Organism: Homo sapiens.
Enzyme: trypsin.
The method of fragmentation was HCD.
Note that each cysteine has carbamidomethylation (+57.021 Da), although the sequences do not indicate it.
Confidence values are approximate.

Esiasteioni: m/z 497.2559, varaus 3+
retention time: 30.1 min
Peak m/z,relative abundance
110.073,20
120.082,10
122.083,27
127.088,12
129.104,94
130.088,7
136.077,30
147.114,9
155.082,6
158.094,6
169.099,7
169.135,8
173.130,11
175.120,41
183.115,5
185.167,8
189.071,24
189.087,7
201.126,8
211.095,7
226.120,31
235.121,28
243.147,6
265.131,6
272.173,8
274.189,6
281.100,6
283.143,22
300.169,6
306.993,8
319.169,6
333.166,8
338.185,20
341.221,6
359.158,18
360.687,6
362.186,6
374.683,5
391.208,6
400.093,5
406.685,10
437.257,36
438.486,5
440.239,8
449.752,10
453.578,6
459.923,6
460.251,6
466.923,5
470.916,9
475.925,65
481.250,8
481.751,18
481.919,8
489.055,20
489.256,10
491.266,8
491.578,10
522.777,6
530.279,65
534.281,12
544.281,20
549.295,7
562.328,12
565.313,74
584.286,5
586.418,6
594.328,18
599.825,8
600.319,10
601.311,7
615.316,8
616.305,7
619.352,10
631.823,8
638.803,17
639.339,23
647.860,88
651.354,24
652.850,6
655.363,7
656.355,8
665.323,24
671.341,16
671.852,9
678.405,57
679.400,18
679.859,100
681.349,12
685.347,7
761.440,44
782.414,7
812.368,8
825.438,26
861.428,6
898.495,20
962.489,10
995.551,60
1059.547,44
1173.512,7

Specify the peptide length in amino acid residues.
12 residues in total.

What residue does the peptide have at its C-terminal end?
Arginine, R.

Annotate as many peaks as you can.
175.120 [y1 +R], 338.185 [y2 +Y], 437.257 [y3 +V], 565.313 [y4 +Q], 678.405 [y5 +I], 825.438 [y6 +M(ox)], 962.489 [y7 +H], 481.751 [y7²⁺], 1059.547 [y8 +P], 530.279 [y8²⁺], 594.328 [y9²⁺ +K], 651.354 [y10²⁺ +N], 679.859 [y11²⁺ +G], 453.578 [y11³⁺], 189.071 [b2 +MG], 665.323 [b6], 333.166 [b6²⁺], 812.368 [b7 +M(ox)], 406.685 [b7²⁺], 158.094 [y1-NH3], 761.440 [y6-CH4SO], 898.495 [y7-CH4SO], 449.752 [y7-CH4SO²⁺], 995.551 [y8-CH4SO], 562.328 [y9-CH4SO²⁺], 619.352 [y10-CH4SO²⁺], 647.860 [y11-CH4SO²⁺], 671.341 [y11-NH3²⁺], 475.925 [precursor-CH4SO³⁺], 491.578 [precursor-NH3³⁺], 300.169 [internal GNK], 341.221 [internal IQV], 110.073 [Imm-H], 136.077 [Imm-Y]

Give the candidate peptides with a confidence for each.
MGNKPHM(ox)IQVYR (firm, 99%)